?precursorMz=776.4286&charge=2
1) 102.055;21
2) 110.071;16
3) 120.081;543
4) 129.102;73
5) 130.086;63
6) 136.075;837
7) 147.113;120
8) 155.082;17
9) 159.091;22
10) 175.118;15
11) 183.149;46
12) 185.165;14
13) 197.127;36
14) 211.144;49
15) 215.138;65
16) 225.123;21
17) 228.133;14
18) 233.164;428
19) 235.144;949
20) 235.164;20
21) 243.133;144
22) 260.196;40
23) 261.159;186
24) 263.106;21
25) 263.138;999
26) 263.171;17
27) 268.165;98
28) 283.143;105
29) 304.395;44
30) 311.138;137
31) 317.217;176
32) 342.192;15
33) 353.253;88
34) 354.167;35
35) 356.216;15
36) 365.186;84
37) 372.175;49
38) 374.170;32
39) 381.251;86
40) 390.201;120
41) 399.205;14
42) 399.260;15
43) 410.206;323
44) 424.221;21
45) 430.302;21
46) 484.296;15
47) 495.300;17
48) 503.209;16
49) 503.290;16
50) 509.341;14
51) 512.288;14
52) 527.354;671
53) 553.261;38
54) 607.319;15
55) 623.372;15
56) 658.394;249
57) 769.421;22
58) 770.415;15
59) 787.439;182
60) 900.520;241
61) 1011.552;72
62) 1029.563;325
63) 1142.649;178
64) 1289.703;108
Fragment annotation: b2 at 263.14 | a2 at 235.14 | imm. Y at 136.08 | y5 at 527.35 | imm. F at 120.08 | FI-28 internal at 233.16 | y9 at 1029.56 | b3 at 410.21 | y6 at 658.39 | y8 at 900.52 | FI internal at 261.16 | y7 at 787.44 | y10 at 1142.65 | y3 at 317.22 | IE internal at 243.13 | YF internal at 311.14 | FIE internal at 390.20 | y1 at 147.11 | y11 at 1289.70 | YF-28 internal at 283.14 | PLG internal at 268.17 | PLGL internal at 381.25 | y1-18 at 129.10 | y9-18 at 1011.55 | IE-28 internal at 215.14 | y1-17 at 130.09 | ELE internal at 372.18 | PL internal at 211.14 | PL-28 internal at 183.15 | y2 at 260.20 | YFIE internal at 553.26 | ELE-18 internal at 354.17 | LEM internal at 374.17 | y7-18 at 769.42 | YFI internal at 424.22 | y4 at 430.30 | imm. E at 102.06 | IE-18 internal at 225.12 | IEL internal at 356.22 | y7-17 at 770.42 | MPLG internal at 399.21
Hits:
1. VYFIELEMPLGLK (99%)
Molecular formula: C75H118N14O19S; Mass error: +0.5 ppm; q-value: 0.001; Source protein: PDZ domain-containing protein (PCOR1329_LOCUS32179, A0ABN9SSG9); Position in protein: 215-227

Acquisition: The sample was prepared from Prorocentrum donghaiense. The proteins underwent trypsin digestion. Acquisition details: instrument Q Exactive HF, fragmentation HCD.